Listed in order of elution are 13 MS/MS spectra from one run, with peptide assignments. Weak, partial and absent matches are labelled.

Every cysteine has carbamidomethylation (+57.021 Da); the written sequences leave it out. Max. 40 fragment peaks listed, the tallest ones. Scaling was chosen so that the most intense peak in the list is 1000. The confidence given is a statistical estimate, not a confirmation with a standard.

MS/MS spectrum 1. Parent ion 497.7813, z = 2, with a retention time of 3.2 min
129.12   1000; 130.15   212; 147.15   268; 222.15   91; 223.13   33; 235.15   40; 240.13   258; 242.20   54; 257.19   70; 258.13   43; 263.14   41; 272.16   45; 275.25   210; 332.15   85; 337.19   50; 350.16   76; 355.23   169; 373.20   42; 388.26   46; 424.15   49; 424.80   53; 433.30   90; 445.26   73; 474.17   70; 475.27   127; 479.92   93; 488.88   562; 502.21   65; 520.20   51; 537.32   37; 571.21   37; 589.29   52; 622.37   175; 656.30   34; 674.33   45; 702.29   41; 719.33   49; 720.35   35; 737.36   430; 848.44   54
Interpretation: EKDFSIKK (prob. 99%)
Calculated mass: 993.5495 Da | Intensity explained: 73% | Measured neutral mass: 993.548 Da
What each peak is:
129.12	y1-H2O
147.15	y1
240.13	b2-H2O
257.19	y2-H2O
275.25	y2
355.23	b3-H2O
373.20	b3
388.26	y3
433.30	y7(2+)
475.27	y4
488.88	p-H2O(2+)
502.21	b4-H2O
520.20	b4
589.29	b5-H2O
622.37	y5
702.29	b6-H2O
719.33	y6-H2O
737.36	y6

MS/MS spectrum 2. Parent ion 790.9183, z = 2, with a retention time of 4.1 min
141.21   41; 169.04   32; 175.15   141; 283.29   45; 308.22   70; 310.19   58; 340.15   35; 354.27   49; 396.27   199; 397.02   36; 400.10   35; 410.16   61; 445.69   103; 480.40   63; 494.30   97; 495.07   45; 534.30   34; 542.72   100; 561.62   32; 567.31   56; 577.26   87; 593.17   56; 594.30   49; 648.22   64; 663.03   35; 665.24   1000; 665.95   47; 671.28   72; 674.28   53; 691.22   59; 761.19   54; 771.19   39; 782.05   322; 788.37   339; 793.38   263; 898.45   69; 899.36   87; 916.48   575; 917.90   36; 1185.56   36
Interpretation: APARPGDQPPPPPQR (prob. 99%)
Calculated mass: 1579.8219 Da | Intensity explained: 81% | Measured neutral mass: 1579.822 Da
What each peak is:
141.21	a2
169.04	b2
175.15	y1
396.27	b4
400.10	y3
445.69	b9(2+)
494.30	b10(2+)
542.72	b11(2+)
577.26	y5-NH3
648.22	b7-NH3
665.24	b7
671.28	y12(2+)
674.28	y6-NH3
691.22	y6
782.05	p-H2O(2+)
788.37	y7
793.38	b8
898.45	y8-H2O
899.36	y8-NH3
916.48	y8
1185.56	y11

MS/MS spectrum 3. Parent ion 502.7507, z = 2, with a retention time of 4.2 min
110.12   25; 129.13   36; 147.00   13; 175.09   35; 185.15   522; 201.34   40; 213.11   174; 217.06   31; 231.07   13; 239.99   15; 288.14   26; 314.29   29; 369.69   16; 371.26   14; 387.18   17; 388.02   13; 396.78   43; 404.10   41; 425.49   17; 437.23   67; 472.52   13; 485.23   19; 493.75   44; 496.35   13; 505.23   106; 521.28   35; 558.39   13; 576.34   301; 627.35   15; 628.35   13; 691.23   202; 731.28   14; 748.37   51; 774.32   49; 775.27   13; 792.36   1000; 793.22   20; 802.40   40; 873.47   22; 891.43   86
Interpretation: LVTGQGCNR (prob. 99%)
Calculated mass: 1003.4869 Da | Intensity explained: 72% | Measured neutral mass: 1003.487 Da
What each peak is:
175.09	y1
185.15	a2
213.11	b2
314.29	b3
371.26	b4
396.78	y7(2+)
437.23	y8-H2O(2+)
493.75	p-H2O(2+)
691.23	y6
774.32	y7-H2O
792.36	y7
793.22	y7 isotope
802.40	a8
873.47	y8-H2O
891.43	y8

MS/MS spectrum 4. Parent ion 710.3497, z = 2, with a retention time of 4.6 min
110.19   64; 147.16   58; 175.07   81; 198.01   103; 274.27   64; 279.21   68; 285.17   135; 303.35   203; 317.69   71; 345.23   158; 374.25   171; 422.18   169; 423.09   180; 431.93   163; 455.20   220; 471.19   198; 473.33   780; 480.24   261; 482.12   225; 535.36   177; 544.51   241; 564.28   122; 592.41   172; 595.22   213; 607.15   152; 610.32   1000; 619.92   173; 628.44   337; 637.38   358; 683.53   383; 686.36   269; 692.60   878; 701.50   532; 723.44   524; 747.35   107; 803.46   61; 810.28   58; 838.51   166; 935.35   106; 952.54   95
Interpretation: SAGCPHLSGAHLGR (prob. 99%)
Calculated mass: 1418.6837 Da | Intensity explained: 43% | Measured neutral mass: 1418.685 Da
What each peak is:
110.19	imm. H
175.07	y1
198.01	b3-H2O
345.23	y3
455.20	b5-H2O
473.33	b5
482.12	y4
535.36	y5-H2O
592.41	y6-H2O or b6-H2O
610.32	b6 or y6
701.50	p-H2O(2+)
723.44	b7
810.28	b8

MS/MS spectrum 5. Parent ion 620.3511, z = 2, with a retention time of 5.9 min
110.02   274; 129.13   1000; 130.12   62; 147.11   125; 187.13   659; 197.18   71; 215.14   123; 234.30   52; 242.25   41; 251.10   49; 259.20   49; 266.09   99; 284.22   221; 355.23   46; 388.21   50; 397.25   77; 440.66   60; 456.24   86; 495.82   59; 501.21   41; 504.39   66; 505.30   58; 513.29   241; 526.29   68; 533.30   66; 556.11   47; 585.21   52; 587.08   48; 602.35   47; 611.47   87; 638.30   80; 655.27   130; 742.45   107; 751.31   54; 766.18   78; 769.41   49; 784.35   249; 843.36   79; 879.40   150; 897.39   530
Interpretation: TLKLEEELHK (prob. 99%)
Calculated mass: 1238.6871 Da | Intensity explained: 80% | Measured neutral mass: 1238.688 Da
What each peak is:
110.02	imm. H
129.13	y1-H2O
147.11	y1
187.13	a2
197.18	b2-H2O
215.14	b2
266.09	y2-H2O
284.22	y2
397.25	y3
456.24	b4
513.29	y8(2+)
526.29	y4
585.21	b5
611.47	p-H2O(2+)
638.30	y5-NH3
655.27	y5
784.35	y6
843.36	b7
879.40	y7-H2O
897.39	y7

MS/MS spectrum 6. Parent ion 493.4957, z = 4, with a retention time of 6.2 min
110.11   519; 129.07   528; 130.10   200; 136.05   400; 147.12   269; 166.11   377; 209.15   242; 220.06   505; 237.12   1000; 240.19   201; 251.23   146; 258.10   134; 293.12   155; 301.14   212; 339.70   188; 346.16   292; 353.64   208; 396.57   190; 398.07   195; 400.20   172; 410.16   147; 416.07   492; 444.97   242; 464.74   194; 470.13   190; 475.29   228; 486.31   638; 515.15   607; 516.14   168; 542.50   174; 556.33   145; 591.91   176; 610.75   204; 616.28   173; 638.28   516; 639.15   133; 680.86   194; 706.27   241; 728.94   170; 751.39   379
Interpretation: VHYDPEKDVHIYEAQK (prob. 99%)
Calculated mass: 1969.9534 Da | Intensity explained: 61% | Measured neutral mass: 1969.954 Da
What each peak is:
110.11	imm. H
129.07	y1-H2O
136.05	imm. Y
147.12	y1
209.15	a2
237.12	b2
258.10	y2-NH3 or b4(2+)
346.16	y3
400.20	b3
444.97	y7(2+)
475.29	y4
486.31	y12(3+)
515.15	b4
516.14	b4 isotope
610.75	b10(2+)
616.28	y10(2+)
638.28	y5
639.15	y5 isotope
728.94	y12(2+)
751.39	y6

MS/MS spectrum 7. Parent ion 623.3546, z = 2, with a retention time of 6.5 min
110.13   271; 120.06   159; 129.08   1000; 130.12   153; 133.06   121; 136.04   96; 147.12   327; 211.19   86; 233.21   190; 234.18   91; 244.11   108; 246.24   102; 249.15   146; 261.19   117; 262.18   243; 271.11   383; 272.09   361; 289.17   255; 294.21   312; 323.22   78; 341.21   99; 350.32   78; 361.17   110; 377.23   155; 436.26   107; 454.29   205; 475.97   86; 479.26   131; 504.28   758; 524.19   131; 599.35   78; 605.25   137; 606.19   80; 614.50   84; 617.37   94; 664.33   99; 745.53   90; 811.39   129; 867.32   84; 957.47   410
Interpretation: CKPDKLPLFK (prob. 99%)
Calculated mass: 1244.6951 Da | Intensity explained: 56% | Measured neutral mass: 1244.695 Da
What each peak is:
120.06	imm. F
129.08	y1-H2O
133.06	a1
147.12	y1
261.19	a2
271.11	b2-H2O
289.17	b2
294.21	y2
479.26	y8(2+)
504.28	y4
599.35	y5-H2O
614.50	p-H2O(2+)
617.37	y5
745.53	y6
957.47	y8

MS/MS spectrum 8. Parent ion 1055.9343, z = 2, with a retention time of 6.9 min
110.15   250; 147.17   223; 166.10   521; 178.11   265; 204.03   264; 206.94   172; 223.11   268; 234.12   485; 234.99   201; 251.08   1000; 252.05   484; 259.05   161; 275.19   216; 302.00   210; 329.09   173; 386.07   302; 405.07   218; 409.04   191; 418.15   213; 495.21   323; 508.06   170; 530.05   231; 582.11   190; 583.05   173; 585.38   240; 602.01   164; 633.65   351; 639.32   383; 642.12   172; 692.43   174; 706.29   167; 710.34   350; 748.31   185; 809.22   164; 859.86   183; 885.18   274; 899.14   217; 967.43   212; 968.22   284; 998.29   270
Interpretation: LHGEGCEDVFPCAGSCTSK (prob. 90%)
Calculated mass: 2109.8554 Da | Intensity explained: 33% | Measured neutral mass: 2109.854 Da
What each peak is:
110.15	imm. H
147.17	y1
223.11	a2
234.12	y2
251.08	b2
495.21	y4
639.32	y6
710.34	y7
967.43	y9

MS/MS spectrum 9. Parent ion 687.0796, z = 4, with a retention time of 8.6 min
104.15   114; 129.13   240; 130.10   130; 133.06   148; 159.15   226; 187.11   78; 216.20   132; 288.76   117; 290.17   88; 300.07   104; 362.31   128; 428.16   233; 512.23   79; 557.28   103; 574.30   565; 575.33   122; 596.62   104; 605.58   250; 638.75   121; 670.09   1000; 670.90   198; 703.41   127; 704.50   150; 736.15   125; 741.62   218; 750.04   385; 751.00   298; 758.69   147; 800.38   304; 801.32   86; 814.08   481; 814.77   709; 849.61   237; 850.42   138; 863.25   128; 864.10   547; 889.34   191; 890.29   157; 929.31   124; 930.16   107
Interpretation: EERPGREEILECQVMWEPDSKK (prob. 99%)
Calculated mass: 2744.2898 Da | Intensity explained: 49% | Measured neutral mass: 2744.289 Da
What each peak is:
104.15	imm. M
129.13	y1-H2O
159.15	imm. W
362.31	y3
512.23	b4
557.28	y5-NH3
574.30	y5
575.33	y5 isotope
605.58	b10(2+)
670.09	b11(2+)
703.41	y6
704.50	y11(2+)
750.04	b12(2+)
814.08	b13(2+)
863.25	b14(2+)
889.34	y7
929.31	b15(2+)

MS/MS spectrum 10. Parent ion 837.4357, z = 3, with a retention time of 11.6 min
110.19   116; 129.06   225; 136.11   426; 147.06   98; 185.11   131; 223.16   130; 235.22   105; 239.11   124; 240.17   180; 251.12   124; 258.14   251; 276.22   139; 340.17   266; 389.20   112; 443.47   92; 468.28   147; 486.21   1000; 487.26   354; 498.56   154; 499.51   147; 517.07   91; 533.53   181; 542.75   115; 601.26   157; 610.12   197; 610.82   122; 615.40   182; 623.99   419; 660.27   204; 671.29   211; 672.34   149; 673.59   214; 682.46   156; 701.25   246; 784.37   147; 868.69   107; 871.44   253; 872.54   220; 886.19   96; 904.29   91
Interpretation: QKYTDHLQSYVIYSLGQPLEK (prob. 99%)
Calculated mass: 2509.2853 Da | Intensity explained: 46% | Measured neutral mass: 2509.285 Da
What each peak is:
129.06	y1-H2O or b2(2+)
136.11	imm. Y
147.06	y1
239.11	b2-H2O
276.22	y2
389.20	y3
486.21	y4
487.26	y4 isotope
623.99	y11(2+)
671.29	y6
682.46	b11(2+)
784.37	y7
871.44	y8

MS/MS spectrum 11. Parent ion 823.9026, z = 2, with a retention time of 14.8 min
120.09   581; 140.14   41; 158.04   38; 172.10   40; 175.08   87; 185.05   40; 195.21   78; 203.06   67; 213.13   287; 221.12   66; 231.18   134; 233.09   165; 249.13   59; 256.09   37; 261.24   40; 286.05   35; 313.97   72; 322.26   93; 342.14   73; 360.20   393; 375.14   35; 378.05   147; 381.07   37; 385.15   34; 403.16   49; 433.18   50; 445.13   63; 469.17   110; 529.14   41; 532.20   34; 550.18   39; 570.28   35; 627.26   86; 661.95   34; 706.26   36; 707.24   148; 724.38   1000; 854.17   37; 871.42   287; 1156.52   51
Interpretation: ETFINGNFPGTFFR (prob. 99%)
Calculated mass: 1645.7889 Da | Intensity explained: 75% | Measured neutral mass: 1645.791 Da
What each peak is:
120.09	imm. F
158.04	y1-NH3
175.08	y1
203.06	a2
213.13	b2-H2O
231.18	b2
322.26	y2
360.20	b3-H2O
378.05	b3
469.17	y3
570.28	y4
627.26	y5
706.26	y6-H2O
707.24	y6-NH3
724.38	y6
871.42	y7
1156.52	y10

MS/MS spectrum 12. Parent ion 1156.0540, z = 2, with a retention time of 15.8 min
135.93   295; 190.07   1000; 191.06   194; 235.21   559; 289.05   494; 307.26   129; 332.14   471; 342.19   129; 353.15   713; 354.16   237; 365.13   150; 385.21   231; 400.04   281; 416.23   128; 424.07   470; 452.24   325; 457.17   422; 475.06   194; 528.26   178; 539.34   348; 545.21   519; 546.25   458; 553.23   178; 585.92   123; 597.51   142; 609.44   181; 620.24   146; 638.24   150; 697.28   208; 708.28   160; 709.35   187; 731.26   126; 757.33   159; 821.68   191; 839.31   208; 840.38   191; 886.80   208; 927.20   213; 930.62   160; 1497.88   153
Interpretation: (ac)-M(ox)YVSYLLDKDVSMYPSSVR (prob. 90%)
Calculated mass: 2310.0912 Da | Intensity explained: 42% | Measured neutral mass: 2310.093 Da
What each peak is:
135.93	imm. Y
190.07	b1
353.15	b2
354.16	b2 isotope
424.07	a3
452.24	b3
528.26	y5-NH3
539.34	b4
545.21	y5
708.28	y6
839.31	y7
930.62	y16(2+)

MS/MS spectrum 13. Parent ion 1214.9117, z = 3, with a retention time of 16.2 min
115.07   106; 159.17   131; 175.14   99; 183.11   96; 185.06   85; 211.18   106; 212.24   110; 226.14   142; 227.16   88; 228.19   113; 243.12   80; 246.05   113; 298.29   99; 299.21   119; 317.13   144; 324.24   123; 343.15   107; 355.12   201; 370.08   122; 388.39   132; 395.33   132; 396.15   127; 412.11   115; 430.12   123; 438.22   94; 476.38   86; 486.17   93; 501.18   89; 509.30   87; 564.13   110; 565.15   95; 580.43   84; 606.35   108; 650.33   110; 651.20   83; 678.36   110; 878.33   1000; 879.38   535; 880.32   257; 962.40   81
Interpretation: YREDLM(ox)AGIIIAGWDPQEGGQVYSVPMGGMMVR (prob. 55%) / QTLLEKDYFLASASCHQEAVEQTIMALQM(ox)DR (prob. 10%) / anything else (prob. 35%)
Different peptides fit this precursor.
Measured neutral mass: 3641.713 Da
What each peak is for the first candidate:
159.17	imm. W
175.14	y1
564.13	b4
650.33	y6
878.33	y8
879.38	y8 isotope
962.40	y18(2+)

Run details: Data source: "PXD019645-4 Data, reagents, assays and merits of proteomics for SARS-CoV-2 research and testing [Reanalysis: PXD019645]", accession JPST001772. Cell lysates digested, fractionated, analysed by LC-MS/MS on an Orbitrap Fusion Lumos. Digest: trypsin. Run on Orbitrap Fusion Lumos. Fragment tolerance: 0.5 m/z.